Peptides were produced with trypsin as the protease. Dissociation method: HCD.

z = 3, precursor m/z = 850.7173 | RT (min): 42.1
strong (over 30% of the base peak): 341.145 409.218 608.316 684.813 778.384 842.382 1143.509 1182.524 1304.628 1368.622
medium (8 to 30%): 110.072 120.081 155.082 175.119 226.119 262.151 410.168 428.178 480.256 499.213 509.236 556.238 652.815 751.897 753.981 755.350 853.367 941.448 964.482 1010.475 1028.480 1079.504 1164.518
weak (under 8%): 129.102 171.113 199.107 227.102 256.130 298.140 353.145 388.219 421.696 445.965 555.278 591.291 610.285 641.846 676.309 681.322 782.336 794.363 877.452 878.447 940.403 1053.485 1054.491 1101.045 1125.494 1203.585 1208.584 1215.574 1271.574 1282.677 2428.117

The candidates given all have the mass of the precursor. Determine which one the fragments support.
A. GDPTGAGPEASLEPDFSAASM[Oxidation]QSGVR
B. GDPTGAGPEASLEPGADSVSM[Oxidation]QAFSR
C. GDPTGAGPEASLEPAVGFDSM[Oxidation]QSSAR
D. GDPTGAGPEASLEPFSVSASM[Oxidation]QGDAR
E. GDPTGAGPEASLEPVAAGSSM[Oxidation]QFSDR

The answer is B.

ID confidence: 99%
Fragment ions: 175.119 y1, 262.151 y2, 409.218 y3, 480.256 y4, 608.316 y5, 755.350 y6, 842.382 y7, 421.696 y7^2, 941.448 y8, 1028.480 y9, 1143.509 y10, 1271.574 y12, 1368.622 y13, 684.813 y13^2, 428.178 b5, 499.213 b6, 556.238 b7, 782.336 b9, 853.367 b10, 940.403 b11, 1053.485 b12, 1182.524 b13, 591.291 y5-NH3, 778.384 y7-CH4SO, 877.452 y8-CH4SO, 964.482 y9-CH4SO, 1010.475 y9-H2O, 1079.504 y10-CH4SO, 1125.494 y10-H2O, 1304.628 y13-CH4SO, 652.815 y13-CH4SO^2, 676.309 y13-NH3^2, 353.145 b4-H2O, 410.168 b5-H2O, 1164.518 b13-H2O, 155.082 GP internal, 171.113 PT-CO internal, 199.107 PT internal, 226.119 AGP internal, 227.102 PE internal, 256.130 PTG internal, 298.140 PEA internal, 341.145 PGAD internal, 120.081 F immonium, 878.447 y8-CH4SO 13C, 1054.491 b12 13C